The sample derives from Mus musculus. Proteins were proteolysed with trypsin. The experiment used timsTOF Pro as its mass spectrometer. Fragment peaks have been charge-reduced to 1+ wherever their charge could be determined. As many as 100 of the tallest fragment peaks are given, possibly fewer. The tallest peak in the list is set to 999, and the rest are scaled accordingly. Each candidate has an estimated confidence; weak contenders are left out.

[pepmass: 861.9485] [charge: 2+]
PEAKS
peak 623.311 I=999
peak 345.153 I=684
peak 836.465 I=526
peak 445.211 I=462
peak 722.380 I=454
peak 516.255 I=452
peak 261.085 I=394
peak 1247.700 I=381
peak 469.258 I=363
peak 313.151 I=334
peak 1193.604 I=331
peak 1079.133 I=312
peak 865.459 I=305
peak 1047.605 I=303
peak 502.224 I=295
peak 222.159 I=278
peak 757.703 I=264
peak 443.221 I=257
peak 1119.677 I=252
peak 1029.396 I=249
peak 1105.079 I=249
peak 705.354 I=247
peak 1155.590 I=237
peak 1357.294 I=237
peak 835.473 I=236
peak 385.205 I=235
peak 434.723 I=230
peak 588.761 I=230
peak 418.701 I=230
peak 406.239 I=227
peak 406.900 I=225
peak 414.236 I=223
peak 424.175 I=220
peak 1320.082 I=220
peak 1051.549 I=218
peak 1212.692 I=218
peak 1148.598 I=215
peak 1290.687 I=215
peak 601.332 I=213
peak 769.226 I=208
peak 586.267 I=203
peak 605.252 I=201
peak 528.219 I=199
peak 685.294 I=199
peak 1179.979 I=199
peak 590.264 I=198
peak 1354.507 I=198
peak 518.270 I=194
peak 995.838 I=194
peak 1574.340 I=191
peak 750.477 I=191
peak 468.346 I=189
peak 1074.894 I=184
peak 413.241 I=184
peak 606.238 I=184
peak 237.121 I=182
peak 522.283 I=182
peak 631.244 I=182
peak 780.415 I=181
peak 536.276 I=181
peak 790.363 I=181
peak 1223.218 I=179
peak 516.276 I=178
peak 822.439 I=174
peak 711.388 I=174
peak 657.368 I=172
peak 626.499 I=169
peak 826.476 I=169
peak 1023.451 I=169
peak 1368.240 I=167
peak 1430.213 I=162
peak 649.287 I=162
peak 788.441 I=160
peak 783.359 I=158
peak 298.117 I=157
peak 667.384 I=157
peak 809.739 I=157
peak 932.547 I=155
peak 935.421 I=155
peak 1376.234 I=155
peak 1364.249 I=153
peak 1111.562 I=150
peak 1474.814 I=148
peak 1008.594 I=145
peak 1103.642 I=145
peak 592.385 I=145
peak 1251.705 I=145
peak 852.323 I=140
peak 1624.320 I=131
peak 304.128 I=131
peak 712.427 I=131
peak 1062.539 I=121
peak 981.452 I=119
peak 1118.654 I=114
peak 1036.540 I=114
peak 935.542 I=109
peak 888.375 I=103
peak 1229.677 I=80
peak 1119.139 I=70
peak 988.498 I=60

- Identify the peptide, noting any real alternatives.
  {"C[Carbamidomethyl]ALMEALVLVSNQFK": "99%"}

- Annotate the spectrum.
  b3 (345.153), y4-18 (518.270), y4 (536.276), b5 (605.252), y5 (623.311), y6-17 (705.354), y6 (722.380), y7 (835.473), y9 (1047.605), y10 (1118.654), y11-18 (1229.677), y11 (1247.700), y13-17 (1474.814)

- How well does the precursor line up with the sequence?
  m/z calculated: 861.9495. Resulting error: -1.2 ppm.